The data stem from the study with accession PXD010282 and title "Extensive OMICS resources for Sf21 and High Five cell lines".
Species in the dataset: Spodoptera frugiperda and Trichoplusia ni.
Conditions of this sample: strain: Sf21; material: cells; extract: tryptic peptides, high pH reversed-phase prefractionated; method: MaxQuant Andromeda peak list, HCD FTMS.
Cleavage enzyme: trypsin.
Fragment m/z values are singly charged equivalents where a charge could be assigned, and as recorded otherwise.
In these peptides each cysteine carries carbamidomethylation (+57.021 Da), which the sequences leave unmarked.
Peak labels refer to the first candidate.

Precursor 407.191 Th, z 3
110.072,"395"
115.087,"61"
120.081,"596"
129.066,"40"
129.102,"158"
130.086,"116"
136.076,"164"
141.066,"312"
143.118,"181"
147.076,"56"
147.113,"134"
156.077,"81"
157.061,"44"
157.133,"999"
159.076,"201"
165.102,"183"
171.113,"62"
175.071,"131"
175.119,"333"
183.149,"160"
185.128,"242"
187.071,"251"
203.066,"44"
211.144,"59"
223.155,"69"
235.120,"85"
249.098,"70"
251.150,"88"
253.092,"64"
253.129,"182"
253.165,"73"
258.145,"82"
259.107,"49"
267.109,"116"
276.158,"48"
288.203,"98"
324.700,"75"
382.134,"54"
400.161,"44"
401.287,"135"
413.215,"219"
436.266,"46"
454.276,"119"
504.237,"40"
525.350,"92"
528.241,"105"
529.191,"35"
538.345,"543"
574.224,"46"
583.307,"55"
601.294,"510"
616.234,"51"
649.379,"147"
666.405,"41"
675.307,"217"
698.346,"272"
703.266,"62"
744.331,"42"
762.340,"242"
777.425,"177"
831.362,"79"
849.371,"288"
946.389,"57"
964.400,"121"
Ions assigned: imm(H) = 110.072; imm(F) = 120.081; y(1)-H2O = 129.102; y(1)-NH3 = 130.086; SS-CO internal = 147.076; y(1) = 147.113; SS-H2O internal = 157.061; a(2) = 157.133; AD-CO internal = 159.076; SS internal = 175.071; b(2) = 185.128; AD internal = 187.071; DS internal = 203.066; HE-H2O internal = 249.098; DH internal = 253.092; y(2)-H2O = 258.145; HE internal = 267.109; y(2) = 276.158; DHE internal = 382.134; FDH internal = 400.161; y(3) = 413.215; y(4) = 528.241; y(5) = 675.307; y(6)-H2O = 744.331; y(6) = 762.340; y(7)-H2O = 831.362; y(7) = 849.371; y(8)-H2O = 946.389; y(8) = 964.400
Best hit: ALADSSFDHEK
Posterior probability: 99%
Alternatives: nothing close
Modifications: none; Formula: C52H78N14O20; Explained intensity: 52%; Cleavages seen: 9 of 10; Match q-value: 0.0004; Protein match: T-complex protein 1 subunit beta (LOC118263692, A0A9R0CWS6); Residues: 160-170; Taxon: Spodoptera frugiperda; Observed mass: 1218.551 Da